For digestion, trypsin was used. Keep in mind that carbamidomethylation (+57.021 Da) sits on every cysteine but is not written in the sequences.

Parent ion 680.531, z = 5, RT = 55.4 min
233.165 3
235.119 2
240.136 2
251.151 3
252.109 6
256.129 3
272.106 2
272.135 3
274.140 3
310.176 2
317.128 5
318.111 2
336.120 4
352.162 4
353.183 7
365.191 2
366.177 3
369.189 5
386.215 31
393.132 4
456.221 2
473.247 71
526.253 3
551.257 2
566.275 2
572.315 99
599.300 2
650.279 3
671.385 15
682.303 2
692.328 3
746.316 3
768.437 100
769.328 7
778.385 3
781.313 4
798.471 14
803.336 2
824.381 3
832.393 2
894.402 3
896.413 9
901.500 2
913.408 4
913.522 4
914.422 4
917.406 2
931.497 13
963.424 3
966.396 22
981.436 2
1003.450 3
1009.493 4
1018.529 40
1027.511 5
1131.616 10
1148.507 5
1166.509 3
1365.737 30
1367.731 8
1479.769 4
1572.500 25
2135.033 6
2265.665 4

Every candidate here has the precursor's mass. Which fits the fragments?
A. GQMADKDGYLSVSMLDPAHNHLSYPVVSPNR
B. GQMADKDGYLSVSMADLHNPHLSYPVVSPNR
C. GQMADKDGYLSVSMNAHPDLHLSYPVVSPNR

Candidate B: GQMADKDGYLSVSMADLHNPHLSYPVVSPNR.

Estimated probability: 0.99
Peak identities:
int PH 235.119
int LH 251.151
int HN 252.109
int SVS-H2O 256.129
y(2)-NH3 272.135
int SVS 274.140
b(3) 317.128
int MAD 318.111
int DGY 336.120
int LHN 365.191
int DLH 366.177
y(3)-NH3 369.189
y(3) 386.215
y(4)-NH3 456.221
y(4) 473.247
y(5) 572.315
y(6) 671.385
b(7) 746.316
y(7) 768.437
b(8) 803.336
y(8) 931.497
b(9) 966.396
y(9) 1018.529
y(10) 1131.616
b(11)-H2O 1148.507
b(11) 1166.509
y(12) 1365.737
y(13) 1479.769